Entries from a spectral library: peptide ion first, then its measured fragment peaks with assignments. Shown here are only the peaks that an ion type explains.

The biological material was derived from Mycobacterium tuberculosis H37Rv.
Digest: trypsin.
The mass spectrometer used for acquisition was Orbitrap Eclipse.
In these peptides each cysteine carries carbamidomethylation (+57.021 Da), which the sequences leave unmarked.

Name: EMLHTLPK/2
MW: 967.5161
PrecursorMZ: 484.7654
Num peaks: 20
110.071 38 imm(H)
129.102 38 y1-18
130.086 16 y1-17
147.113 30 y1
226.156 22 y2-18
233.096 43 a2
244.166 100 y2
261.091 18 b2
289.178 12 y5-18^2
298.182 22 y5^2
334.188 23 int(LHT-18)
352.199 30 int(LHT)
357.250 20 y3
458.299 17 y4
475.761 22 precursor-18^2
493.225 24 b4-18
594.272 49 b5-18
595.361 22 y5
612.286 13 b5
707.358 25 b6-18
Assignment confidence: 0.99

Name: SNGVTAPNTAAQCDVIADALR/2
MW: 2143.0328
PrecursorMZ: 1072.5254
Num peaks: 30
175.119 20 y1
202.082 19 b2
259.104 57 b3
271.140 12 int(NGV)
295.139 24 int(PNT-18)
313.152 36 int(PNT)
330.179 12 a4
340.162 9 b4-18
358.173 9 b4
359.241 55 y3
384.187 23 int(TAPN)
455.224 11 int(PNTAA)
474.267 17 y4
512.248 23 b6-18
530.256 13 b6
545.308 30 y5
658.388 26 y6
757.459 31 y7
798.890 23 y15-18^2
799.390 26 y15-17^2
807.900 58 y15^2
843.414 16 y16^2
872.476 19 y8
1032.514 42 y9
1160.573 52 y10
1231.609 100 y11
1302.650 55 y12
1403.707 25 y13
1517.741 14 y14
1614.785 87 y15
Assignment confidence: 0.99

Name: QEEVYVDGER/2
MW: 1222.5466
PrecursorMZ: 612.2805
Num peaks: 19
129.113 6 imm(R)
136.076 14 imm(Y)
175.119 30 y1
230.114 10 a2
240.098 20 b2-18
241.082 25 b2-17
258.109 11 b2
361.184 63 y3
369.141 16 b3-18
370.125 25 b3-17
468.209 13 b4-18
469.199 12 b4-17
476.211 24 y4
575.279 40 y5
603.281 65 precursor-18^2
738.344 100 y6
837.409 26 y7
966.453 52 y8
1095.494 11 y9
Assignment confidence: 0.99

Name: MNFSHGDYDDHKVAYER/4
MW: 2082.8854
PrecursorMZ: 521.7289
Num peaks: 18
110.071 38 imm(H)
120.081 12 imm(F)
136.076 12 imm(Y)
175.119 28 y1
246.093 11 b2
310.163 11 y5-18^2
451.748 48 y7^2
467.226 10 y3
509.257 10 y8^2
535.577 14 y13^3
538.264 52 y4
637.333 100 y5
648.308 14 y10^2
651.624 20 y16^3
734.331 43 y12^2
765.422 47 y6
802.863 25 y13^2
846.379 16 y14^2
Assignment confidence: 0.99